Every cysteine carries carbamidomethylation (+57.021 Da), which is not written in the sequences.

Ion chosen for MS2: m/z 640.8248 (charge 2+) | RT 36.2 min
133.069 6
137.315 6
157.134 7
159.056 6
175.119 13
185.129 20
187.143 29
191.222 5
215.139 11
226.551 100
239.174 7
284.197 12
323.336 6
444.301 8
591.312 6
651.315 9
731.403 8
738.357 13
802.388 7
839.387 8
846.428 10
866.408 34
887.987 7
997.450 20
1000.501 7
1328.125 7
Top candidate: IAVMGASGGGYAAR (90%)
Monoisotopic mass: 1279.6343 Da
Intensity explained: 34%
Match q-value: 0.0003
Protein match: Uncharacterized protein (FOMPIDRAFT_1056392, S8F1T7)
Neutral mass: 1279.635 Da
Order not fixed by the main ion series: I1-A2, G5-A6, G8-A13
Identified fragments: 175.119 [y1+ +R]; 651.315 [y7+]; 738.357 [y8+ +S]; 866.408 [y10+ +GA]; 997.450 [y11+ +M]; 185.129 [b2+ +IA]; 284.197 [b3+ +V]; 157.134 [a2+]

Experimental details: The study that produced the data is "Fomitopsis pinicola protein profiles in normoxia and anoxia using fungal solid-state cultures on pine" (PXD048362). The sample under study is from Fomitopsis pinicola. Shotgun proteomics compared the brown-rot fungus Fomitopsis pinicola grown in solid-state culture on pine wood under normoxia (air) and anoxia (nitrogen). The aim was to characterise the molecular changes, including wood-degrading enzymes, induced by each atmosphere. Peptides were produced with trypsin as the protease. For these measurements the instrument was Orbitrap Exploris 480.